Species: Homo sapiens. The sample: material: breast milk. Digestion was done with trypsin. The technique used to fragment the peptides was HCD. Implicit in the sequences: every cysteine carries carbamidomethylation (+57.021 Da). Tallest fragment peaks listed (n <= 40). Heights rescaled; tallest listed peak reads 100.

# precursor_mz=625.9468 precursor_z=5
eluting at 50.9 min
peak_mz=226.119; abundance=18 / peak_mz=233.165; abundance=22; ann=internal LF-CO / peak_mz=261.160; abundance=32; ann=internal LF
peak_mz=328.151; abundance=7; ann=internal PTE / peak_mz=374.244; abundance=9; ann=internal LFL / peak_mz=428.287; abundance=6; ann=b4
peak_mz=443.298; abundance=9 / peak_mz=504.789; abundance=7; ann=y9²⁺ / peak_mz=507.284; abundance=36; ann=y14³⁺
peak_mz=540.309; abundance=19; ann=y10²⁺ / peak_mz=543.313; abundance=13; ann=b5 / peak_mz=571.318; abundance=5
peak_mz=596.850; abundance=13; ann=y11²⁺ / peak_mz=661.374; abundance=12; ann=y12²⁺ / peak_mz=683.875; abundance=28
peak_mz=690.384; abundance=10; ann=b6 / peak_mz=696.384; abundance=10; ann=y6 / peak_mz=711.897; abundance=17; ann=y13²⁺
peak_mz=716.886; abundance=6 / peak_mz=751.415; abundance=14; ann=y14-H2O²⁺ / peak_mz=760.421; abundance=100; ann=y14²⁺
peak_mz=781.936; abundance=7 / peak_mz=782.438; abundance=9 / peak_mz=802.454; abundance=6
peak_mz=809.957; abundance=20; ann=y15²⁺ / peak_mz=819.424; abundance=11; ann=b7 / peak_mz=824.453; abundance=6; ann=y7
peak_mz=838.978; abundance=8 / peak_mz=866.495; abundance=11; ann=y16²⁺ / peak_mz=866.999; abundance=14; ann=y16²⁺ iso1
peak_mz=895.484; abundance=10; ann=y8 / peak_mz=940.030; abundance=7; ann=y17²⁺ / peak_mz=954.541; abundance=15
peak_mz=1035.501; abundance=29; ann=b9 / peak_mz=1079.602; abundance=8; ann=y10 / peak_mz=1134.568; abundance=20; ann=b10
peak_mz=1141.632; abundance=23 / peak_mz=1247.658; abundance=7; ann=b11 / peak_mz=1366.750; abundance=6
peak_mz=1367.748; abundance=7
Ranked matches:
- KTVVDFETDVLFLVPTEIALAQHRANAK	secure
Elemental formula: C142H229N37O42
Theoretical neutral mass: 3124.6921 Da
Matched intensity: 76%
Species: Homo sapiens
Neutral mass: 3124.698 Da
Probable second peptide in the scan: VVLPVPQPEIMEVPKAK/3 at m/z 625.37, with y4 443.298, y7 802.454, y10 1141.632, y12 1366.750